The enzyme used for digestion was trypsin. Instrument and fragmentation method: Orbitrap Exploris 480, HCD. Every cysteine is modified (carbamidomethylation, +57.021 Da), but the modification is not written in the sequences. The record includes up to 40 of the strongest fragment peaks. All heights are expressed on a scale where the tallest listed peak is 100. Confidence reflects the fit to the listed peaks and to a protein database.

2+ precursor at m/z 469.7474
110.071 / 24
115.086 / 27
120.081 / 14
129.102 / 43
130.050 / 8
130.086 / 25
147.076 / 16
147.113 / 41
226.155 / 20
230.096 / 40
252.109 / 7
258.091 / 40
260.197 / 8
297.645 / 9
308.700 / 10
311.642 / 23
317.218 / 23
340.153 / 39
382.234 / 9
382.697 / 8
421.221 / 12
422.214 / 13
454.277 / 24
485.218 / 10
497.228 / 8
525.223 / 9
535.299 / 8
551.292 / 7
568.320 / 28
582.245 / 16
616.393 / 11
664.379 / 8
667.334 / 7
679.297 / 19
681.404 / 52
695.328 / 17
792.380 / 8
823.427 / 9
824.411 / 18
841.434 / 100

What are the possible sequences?
PCINHGLK (99%)

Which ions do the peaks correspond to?
ion	m/z
H immonium	110.071
y(1)-H2O	129.102
y(1)-NH3	130.086
y(1)	147.113
a(2)	230.096
NH internal	252.109
b(2)	258.091
y(2)	260.197
b(5)^2	311.642
y(3)	317.218
b(6)^2	340.153
y(7)^2	421.221
INHG internal	422.214
y(4)	454.277
b(4)	485.218
CINH internal	525.223
y(5)-NH3	551.292
y(5)	568.320
y(6)-NH3	664.379
b(6)	679.297
y(6)	681.404
b(7)	792.380
y(7)-NH3	824.411
y(7)	841.434

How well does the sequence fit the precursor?
We calculate m/z 469.7475, so the error is -0.1 ppm.

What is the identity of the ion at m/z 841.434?
Peak at m/z 841.434, assigned y(7): the last 7 residues (CINHGLK), charge 1+.

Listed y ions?
y1, y2, y3, y4, y5, y6 and y7.